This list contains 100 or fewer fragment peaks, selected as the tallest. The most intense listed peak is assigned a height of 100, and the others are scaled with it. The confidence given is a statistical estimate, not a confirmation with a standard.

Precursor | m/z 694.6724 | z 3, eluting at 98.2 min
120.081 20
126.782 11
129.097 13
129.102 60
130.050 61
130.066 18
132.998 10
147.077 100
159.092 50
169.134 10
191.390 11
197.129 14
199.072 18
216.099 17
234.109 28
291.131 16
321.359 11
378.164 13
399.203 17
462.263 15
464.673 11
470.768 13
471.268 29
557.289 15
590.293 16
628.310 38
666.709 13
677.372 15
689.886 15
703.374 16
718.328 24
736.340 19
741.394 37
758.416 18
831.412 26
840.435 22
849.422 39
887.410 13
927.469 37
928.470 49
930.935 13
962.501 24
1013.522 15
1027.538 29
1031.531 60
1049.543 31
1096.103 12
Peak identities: y1 (147.077), y2 (234.109), y3 (291.131), y4 (378.164), b6 (736.340), b7 (849.422), b8 (962.501), b9 (1049.543), y1-NH3 (130.050), y2-H2O (216.099), b6-H2O (718.328), b7-H2O (831.412), b9-H2O (1031.531), int(PPFG) (399.203), imm(F) (120.081), imm(W) (159.092)
Match: EQVQHNLLSPPFGWASGSQ (confidence 0.90)
Monoisotopic mass: 2080.9967 Da | Precursor error: -0.6 ppm | Intensity explained: 47% | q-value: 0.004 | Peptide ends: one end was not made by the enzyme | Order not fixed by the main ion series: E1-N6, P10-A15

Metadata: The sample was digested using Asp-N. How were the spectra acquired? On Orbitrap Exploris 480, using HCD.